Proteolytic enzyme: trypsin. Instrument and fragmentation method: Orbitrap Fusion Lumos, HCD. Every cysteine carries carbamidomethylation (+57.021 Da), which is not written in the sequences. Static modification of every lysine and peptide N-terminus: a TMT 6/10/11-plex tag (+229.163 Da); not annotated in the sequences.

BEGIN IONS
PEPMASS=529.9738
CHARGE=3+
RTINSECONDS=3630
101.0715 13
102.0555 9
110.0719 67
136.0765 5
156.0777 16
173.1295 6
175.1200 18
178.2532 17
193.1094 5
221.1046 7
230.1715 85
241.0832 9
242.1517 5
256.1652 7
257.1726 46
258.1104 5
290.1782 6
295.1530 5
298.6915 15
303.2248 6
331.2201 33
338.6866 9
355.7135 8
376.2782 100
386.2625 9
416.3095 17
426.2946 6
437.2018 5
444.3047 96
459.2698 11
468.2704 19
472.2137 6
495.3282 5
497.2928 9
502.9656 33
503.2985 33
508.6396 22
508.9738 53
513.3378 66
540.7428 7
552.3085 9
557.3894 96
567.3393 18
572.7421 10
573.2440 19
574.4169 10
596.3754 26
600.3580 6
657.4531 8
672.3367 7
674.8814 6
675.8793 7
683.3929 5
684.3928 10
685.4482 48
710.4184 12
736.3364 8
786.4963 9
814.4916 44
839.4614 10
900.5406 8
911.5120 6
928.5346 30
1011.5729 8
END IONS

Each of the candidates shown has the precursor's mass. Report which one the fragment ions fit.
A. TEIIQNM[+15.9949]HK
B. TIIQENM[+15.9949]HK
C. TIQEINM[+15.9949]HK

(B)
The b and y ions that match come to 6 for A, 9 for B and 7 for C.

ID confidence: confident, 99%
Labelled peaks:
imm Q 101.0715
imm E 102.0555
imm H 110.0719
intact tag 230.1715
internal-IQ 242.1517
y2++ 257.1726
internal-QE 258.1104
a1 303.2248
b1 331.2201
y1 376.2782
a2 416.3095
b2-H2O 426.2946
b2 444.3047
y2-H2O 495.3282
p-CH4SO+++ 508.6396
y2 513.3378
b3 557.3894
y3-CH4SO 596.3754
a4 657.4531
b4 685.4482
y4-CH4SO 710.4184
a5 786.4963
b5 814.4916
y5-CH4SO 839.4614
a6 900.5406
b6-NH3 911.5120
b6 928.5346
b7-CH4SO 1011.5729